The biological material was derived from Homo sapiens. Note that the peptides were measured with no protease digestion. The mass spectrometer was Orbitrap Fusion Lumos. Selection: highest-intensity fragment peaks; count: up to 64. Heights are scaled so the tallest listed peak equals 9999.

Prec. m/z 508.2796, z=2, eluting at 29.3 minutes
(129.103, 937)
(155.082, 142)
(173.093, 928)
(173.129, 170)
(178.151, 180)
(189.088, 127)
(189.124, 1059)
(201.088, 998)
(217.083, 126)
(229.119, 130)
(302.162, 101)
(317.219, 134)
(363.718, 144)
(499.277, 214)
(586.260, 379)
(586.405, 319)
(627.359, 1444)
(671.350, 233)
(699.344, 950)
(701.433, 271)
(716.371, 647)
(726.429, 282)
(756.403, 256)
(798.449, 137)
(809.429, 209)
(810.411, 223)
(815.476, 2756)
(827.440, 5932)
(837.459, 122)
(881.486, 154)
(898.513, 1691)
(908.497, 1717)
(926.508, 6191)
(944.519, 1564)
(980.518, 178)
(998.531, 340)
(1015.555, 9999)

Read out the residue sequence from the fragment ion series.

The precursor at m/z 508.2796 with charge 2+ has a neutral mass of 1014.545 Da.

y-ion ladder, read starting at the C-terminus, from H2O plus a proton (19.018):
y2 189.124: +170.106 = a gap, perhaps A + V, or G + L/I
y3 317.219: +128.095 = K
y5 586.405: +269.186 = a gap, perhaps L/I + R
y6 701.433: +115.028 = D
y7 815.476: +114.043 = N
y8 944.519: +129.043 = E
Interval from the last y ion to the full peptide (MH+): 71.03 = A

b ladder (N-terminus first), start = proton (1.007):
b2 201.088: +200.081 = a gap, perhaps A + E, or C + P
b? 586.260: +385.172 = residues left unassigned
b? 699.344: +113.084 = L/I
b? 827.440: +128.096 = K
b? 926.508: +99.068 = V
Remaining mass between the last b ion and MH+ - H2O: 71.03 = A

The complement of y 586.405 lies 156.11 from b 586.260: R

We match the spectrum to AENDRLKVA, calculated mass 1014.546 Da. Note that the steps do not separate L from I.

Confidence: firm
Peak identities:
ion	m/z
y2	189.124
y3	317.219
y5	586.405
y6	701.433
y7	815.476
y8	944.519
b2	201.088
b5	586.260
b6	699.344
b7	827.440
b8	926.508
y7-NH3	798.449
b7-H2O	809.429
b7-NH3	810.411
b8-H2O	908.497
a2	173.093
a6	671.350
a8	898.513
parent-H2O++	499.277
parent	1015.555